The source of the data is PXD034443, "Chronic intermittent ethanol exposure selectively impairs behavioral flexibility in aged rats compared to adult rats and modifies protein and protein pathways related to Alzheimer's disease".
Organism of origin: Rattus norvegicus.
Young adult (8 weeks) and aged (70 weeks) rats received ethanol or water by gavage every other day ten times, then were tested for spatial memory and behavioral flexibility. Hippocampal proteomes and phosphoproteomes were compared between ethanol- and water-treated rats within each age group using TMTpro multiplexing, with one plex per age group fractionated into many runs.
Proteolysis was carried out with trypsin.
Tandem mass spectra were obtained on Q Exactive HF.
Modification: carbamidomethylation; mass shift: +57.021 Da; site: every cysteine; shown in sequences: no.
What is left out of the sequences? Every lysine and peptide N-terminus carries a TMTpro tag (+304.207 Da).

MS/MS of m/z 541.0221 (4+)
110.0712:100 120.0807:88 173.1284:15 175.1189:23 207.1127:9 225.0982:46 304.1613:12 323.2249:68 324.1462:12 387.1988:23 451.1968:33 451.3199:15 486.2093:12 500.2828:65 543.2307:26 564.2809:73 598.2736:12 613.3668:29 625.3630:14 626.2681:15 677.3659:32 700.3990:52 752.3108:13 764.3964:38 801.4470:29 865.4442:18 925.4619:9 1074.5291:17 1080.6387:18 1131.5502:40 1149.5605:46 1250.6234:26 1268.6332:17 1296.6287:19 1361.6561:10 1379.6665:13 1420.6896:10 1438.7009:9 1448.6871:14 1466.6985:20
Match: HSFGGGTGSGFTSLLM[+15.9949]ER [good]
PTMs: oxidation on M16
Elemental formula: C87[13C]7H146N24[15N]2O30S
Precursor error: -0.1 ppm
Explained intensity: 69%
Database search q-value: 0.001
Precursor neutral mass: 2160.059 Da
Termini: one end was not made by the enzyme
Matched peaks: 110.0712: immonium H; 120.0807: immonium F; 175.1189: y1; 304.1613: y2; 387.1988: y3-CH4SO; 451.1968: y3; 500.2828: y4-CH4SO; 564.2809: y4; 613.3668: y5-CH4SO; 677.3659: y5; 700.3990: y6-CH4SO; 764.3964: y6; 801.4470: y7-CH4SO; 865.4442: y7; 1074.5291: b9-H2O; 1131.5502: b10-H2O; 1149.5605: b10; 1268.6332: a11; 1296.6287: b11; 1379.6665: b12-H2O; 1466.6985: b13-H2O